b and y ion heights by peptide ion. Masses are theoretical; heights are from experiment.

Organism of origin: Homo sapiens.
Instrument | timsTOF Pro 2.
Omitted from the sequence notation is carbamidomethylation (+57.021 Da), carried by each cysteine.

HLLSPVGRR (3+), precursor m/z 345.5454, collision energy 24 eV
251.150  23 = b2
292.685  79 = y5 2+
388.242  40 = y3
451.266  39 = b4
487.310  39 = y4
584.363  100 = y5

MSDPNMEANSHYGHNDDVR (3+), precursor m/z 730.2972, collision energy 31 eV
274.187  100 = y2
334.107  31 = b3
378.175  33 = y6 2+
389.214  9 = y3
431.159  8 = b4
488.218  8 = y8 2+
504.241  33 = y4
545.202  30 = b5
556.747  55 = y9 2+
600.263  29 = y10 2+
618.284  22 = y5
657.284  8 = y11 2+
676.243  43 = b6
692.803  41 = y12 2+
755.343  17 = y6
757.324  19 = y13 2+
812.365  30 = y7
822.845  25 = y14 2+
876.323  25 = b8
879.866  44 = y15 2+
928.392  80 = y16 2+
958.352  23 = b17 2+
975.428  8 = y8
985.906  47 = y17 2+
1029.422  36 = y18 2+
1112.487  43 = y9
1199.519  10 = y10
1384.599  29 = y12

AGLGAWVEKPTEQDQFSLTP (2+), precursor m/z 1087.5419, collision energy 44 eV
417.234  100 = y4
556.288  85 = b6
655.356  90 = b7
784.399  90 = b8
912.494  61 = b9
1239.637  36 = b12
1262.590  19 = y11
1367.695  42 = b13
1519.728  85 = y13

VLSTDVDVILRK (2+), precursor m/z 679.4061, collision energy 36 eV
303.214  70 = y2
416.298  100 = y3
516.266  45 = b5
529.382  15 = y4
615.335  14 = b6
628.450  66 = y5
743.477  35 = y6
842.546  66 = y7
957.573  36 = y8
1058.620  55 = y9
1145.652  28 = y10
1258.737  28 = y11

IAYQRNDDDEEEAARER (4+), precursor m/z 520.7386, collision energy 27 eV
301.672  68 = y5 2+
366.193  48 = y6 2+
430.715  30 = y7 2+
495.236  100 = y8 2+
552.749  28 = y9 2+
610.763  55 = b10 2+
724.798  15 = y12 2+

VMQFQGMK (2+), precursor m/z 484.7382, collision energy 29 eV
231.116  57 = b2
335.175  41 = y3
359.175  14 = b3
463.233  61 = y4
610.302  100 = y5
738.360  70 = y6
869.401  30 = y7

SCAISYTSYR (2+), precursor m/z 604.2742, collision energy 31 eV
248.070  46 = b2
319.107  100 = b3
338.182  22 = y2
425.214  64 = y3
432.191  28 = b4
519.223  19 = b5
526.262  36 = y4
689.325  22 = y5
776.357  73 = y6
889.441  83 = y7
960.479  43 = y8
1120.509  17 = y9

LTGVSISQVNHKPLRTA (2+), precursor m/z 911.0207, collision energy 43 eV
557.341  100 = y5
685.436  98 = y6
786.436  75 = b8
936.537  19 = y8
1035.606  38 = y9
1136.606  40 = b11
1250.696  92 = y11
1264.701  56 = b12
1450.812  21 = y13

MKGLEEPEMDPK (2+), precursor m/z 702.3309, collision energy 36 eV
244.166  16 = y2
260.143  19 = b2
430.248  61 = b4
490.233  42 = y4
559.291  16 = b5
619.276  67 = y5
688.333  33 = b6
716.328  70 = y6
845.371  30 = y7
914.429  14 = b8
974.414  78 = y8
1087.498  68 = y9
1144.519  70 = y10
1160.496  100 = b10

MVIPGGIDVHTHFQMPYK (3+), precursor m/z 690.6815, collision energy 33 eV
231.116  28 = b2
344.200  34 = b3
407.229  30 = y3
538.269  44 = y4
644.319  76 = y10 2+
666.328  11 = y5
702.858  95 = b13 2+
815.396  27 = y14 2+
863.922  100 = y15 2+
950.455  12 = y7
1051.503  26 = y8
1287.630  24 = y10

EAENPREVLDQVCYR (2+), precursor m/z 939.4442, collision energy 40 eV
338.182  45 = y2
444.173  40 = b4
725.340  53 = y5
840.367  18 = y6
953.451  53 = y7
1153.548  100 = b10
1380.675  24 = b12

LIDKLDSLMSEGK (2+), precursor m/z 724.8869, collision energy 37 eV
333.177  36 = y3
342.202  10 = b3
420.209  100 = y4
470.297  8 = b4
551.249  24 = y5
583.381  57 = b5
664.333  29 = y6
698.408  36 = b6
751.365  19 = y7
866.392  29 = y8
898.524  18 = b8
979.477  22 = y9
1107.571  41 = y10
1222.598  50 = y11
1302.661  8 = b12
1335.682  8 = y12

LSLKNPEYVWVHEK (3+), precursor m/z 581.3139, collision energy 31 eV
413.214  57 = y3
512.283  19 = y4
698.362  84 = y5
782.441  16 = b7
960.494  16 = y7
1044.572  100 = b9
1186.589  87 = y9

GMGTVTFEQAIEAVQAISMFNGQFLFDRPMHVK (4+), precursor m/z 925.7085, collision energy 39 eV
441.734  86 = y7 2+
446.207  44 = b5
547.254  19 = b6
611.333  54 = y5
694.323  49 = b7
709.374  42 = y11 2+
737.885  100 = y12 2+
767.435  41 = y6
794.906  47 = y13 2+
868.440  41 = y14 2+
933.961  59 = y15 2+
951.424  19 = b9
977.477  68 = y16 2+
1034.019  92 = y17 2+
1069.537  75 = y18 2+
1133.567  17 = y19 2+
1135.545  17 = b11
1183.101  71 = y20 2+
1289.682  51 = y10
1335.625  44 = b13
1375.201  24 = y24 2+
1434.693  41 = b14